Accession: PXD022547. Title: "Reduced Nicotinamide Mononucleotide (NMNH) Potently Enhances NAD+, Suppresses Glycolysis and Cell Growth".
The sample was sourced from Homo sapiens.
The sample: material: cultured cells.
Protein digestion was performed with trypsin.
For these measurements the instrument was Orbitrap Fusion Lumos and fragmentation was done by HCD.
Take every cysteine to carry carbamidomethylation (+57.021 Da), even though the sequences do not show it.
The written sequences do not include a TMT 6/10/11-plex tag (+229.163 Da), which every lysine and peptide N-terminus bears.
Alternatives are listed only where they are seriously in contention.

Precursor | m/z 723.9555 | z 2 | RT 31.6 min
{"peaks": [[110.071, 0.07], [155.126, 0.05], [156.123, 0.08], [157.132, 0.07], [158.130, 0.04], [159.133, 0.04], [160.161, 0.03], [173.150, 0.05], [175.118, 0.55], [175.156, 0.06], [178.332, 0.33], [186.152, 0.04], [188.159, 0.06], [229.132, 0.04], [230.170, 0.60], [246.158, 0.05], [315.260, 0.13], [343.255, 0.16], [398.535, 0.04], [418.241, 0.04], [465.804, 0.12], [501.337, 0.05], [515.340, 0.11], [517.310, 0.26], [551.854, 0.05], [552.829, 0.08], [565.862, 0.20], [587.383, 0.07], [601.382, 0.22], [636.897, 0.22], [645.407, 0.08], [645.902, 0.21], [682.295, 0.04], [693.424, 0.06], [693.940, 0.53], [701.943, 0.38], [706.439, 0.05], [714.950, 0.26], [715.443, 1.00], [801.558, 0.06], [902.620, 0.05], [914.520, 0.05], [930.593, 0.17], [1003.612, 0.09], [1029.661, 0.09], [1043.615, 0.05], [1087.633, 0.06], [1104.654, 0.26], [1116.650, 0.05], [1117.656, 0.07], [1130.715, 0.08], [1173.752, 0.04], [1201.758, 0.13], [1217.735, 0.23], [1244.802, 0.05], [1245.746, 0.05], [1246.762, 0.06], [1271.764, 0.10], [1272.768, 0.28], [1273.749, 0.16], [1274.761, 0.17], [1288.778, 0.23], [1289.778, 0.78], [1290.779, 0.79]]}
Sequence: LTKEVTAAR, 99%
Modifications: only the fixed ones
Intensity explained: 50%
Cleavages seen: 8 of 8
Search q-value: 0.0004
Source protein: Pre-mRNA-processing factor 19 (PRPF19, Q9UMS4)
Location: 120-128
Species: Homo sapiens
Observed mass: 1445.896 Da
Stretches of unproven order: none
What each peak is:
175.118,y1
229.132,y2-NH3
230.170,whole tag
246.158,y2
315.260,a1
343.255,b1
418.241,y4
465.804,b4(2+)
515.340,b5(2+)
517.310,y5
552.829,y8(2+)
565.862,b6(2+)
601.382,b7(2+)
636.897,b8(2+)
714.950,p-H2O(2+)
715.443,p-NH3(2+)
801.558,b3
930.593,b4
1003.612,y7
1029.661,b5
1087.633,y8-NH3
1104.654,y8
1130.715,b6
1173.752,a7
1201.758,b7
1244.802,a8
1272.768,b8